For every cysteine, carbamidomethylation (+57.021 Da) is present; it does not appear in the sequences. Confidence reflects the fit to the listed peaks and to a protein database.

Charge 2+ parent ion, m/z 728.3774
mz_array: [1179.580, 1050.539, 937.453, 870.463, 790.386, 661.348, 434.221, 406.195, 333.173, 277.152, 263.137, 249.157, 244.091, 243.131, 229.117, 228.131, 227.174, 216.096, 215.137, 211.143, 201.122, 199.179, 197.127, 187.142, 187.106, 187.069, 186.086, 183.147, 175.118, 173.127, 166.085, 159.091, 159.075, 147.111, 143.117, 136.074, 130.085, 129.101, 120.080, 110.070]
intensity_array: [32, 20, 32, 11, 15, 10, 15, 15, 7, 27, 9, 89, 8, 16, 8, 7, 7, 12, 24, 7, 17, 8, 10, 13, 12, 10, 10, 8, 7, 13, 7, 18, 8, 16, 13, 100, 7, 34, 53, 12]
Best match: YIELFENITGEK
Posterior probability: 90%
Theoretical neutral mass: 1454.7293 Da | Error: +7.5 ppm | Share of listed intensity explained: 78% | Bonds covered: 8 of 11 | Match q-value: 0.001 | Residues whose order the peaks leave open: Y1-I2, N7-I8, G10-E11
Peak identities: 120.080 F immonium, 129.101 y1-H2O, 130.085 y1-NH3, 136.074 Y immonium, 147.111 y1, 159.075 internal TG, 187.069 internal GE, 187.142 internal IT-CO, 197.127 internal IT-H2O, 215.137 internal IT, 216.096 internal EN-CO, 228.131 internal NI, 243.131 internal IE, 244.091 internal EN, 249.157 a2, 277.152 b2, 333.173 y3, 406.195 b3, 434.221 y4, 661.348 y6, 790.386 y7, 937.453 y8, 1050.539 y9, 1179.580 y10

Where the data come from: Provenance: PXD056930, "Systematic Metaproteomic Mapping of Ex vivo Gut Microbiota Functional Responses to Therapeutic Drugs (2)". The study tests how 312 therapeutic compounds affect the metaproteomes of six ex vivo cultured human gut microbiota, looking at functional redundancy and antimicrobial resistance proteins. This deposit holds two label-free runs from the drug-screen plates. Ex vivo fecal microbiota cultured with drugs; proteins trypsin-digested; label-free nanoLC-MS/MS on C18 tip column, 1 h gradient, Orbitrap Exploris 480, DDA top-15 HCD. Digestion was done with trypsin. The fragmentation method was HCD, and the measurements were made on Orbitrap Exploris 480.